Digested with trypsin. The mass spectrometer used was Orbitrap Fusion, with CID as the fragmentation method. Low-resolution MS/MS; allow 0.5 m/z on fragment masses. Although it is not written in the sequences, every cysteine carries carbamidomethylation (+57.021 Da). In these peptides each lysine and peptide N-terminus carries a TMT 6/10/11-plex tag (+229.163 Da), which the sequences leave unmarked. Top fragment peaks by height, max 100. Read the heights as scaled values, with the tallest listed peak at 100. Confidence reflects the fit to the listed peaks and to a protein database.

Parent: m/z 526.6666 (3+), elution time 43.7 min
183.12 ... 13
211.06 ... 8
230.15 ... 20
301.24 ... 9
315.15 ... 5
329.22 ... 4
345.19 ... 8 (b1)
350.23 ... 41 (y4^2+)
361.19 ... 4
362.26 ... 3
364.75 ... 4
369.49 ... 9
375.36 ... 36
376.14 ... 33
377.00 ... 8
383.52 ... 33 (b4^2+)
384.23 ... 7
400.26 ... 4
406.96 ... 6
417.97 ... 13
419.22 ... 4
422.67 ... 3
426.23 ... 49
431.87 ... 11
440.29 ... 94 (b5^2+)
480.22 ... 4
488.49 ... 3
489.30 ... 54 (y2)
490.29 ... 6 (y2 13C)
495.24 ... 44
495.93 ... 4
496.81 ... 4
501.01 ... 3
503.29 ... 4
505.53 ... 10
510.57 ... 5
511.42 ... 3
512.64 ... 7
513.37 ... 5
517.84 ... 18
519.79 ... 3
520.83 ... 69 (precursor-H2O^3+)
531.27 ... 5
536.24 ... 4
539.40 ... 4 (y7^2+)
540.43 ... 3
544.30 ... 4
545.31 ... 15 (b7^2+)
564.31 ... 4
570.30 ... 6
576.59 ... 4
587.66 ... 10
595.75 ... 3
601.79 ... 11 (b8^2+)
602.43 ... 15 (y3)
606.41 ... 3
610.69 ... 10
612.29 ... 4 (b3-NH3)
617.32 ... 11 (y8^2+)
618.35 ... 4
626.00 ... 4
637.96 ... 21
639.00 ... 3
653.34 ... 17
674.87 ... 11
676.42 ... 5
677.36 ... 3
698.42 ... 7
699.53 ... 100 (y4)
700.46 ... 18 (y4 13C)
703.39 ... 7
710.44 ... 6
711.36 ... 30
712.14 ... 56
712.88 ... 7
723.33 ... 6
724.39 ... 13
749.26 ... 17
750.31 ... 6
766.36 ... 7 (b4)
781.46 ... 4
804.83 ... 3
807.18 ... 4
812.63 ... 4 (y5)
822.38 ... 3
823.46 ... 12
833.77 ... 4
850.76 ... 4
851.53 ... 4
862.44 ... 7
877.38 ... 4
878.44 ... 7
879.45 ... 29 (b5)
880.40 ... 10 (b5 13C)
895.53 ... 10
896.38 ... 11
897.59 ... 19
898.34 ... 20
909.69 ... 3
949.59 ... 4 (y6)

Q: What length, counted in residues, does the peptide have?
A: Residues: 9.

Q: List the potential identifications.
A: DRQHLPLIK
Estimated confidence: secure, 99%
Alternatives: none found